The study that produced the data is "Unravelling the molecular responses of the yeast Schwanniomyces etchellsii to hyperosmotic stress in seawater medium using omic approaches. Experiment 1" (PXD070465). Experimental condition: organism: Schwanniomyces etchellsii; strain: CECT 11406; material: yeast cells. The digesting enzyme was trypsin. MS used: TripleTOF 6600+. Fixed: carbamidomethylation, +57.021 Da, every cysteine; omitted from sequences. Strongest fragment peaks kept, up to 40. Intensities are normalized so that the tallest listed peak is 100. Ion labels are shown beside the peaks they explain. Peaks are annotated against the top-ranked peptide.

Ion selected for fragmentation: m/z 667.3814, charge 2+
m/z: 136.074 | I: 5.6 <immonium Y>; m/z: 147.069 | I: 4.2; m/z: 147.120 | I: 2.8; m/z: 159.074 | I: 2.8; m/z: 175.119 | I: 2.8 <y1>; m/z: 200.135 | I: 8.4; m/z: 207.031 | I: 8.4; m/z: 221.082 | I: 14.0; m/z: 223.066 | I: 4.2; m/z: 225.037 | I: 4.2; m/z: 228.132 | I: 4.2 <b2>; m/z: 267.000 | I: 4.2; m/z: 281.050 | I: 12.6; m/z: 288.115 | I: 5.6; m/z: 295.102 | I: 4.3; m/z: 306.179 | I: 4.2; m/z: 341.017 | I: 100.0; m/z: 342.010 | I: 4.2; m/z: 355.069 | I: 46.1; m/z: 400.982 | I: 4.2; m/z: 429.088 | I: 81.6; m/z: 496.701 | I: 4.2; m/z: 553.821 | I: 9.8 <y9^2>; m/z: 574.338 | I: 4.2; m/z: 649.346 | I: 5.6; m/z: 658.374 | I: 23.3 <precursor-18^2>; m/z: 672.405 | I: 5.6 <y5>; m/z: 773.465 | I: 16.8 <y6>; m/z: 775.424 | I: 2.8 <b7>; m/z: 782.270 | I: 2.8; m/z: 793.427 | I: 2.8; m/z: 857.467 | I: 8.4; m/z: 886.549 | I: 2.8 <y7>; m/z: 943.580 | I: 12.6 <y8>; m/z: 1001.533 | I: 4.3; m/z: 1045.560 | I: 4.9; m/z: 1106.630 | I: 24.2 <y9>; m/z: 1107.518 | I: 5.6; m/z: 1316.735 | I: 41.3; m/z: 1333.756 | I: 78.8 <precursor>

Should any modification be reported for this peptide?
No, there is none to report.

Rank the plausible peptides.
QVYGITLQQKR 0.99

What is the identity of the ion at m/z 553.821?
The peak at m/z 553.821 is assigned to y9^2, which represents the last 9 residues (YGITLQQKR), charge 2+.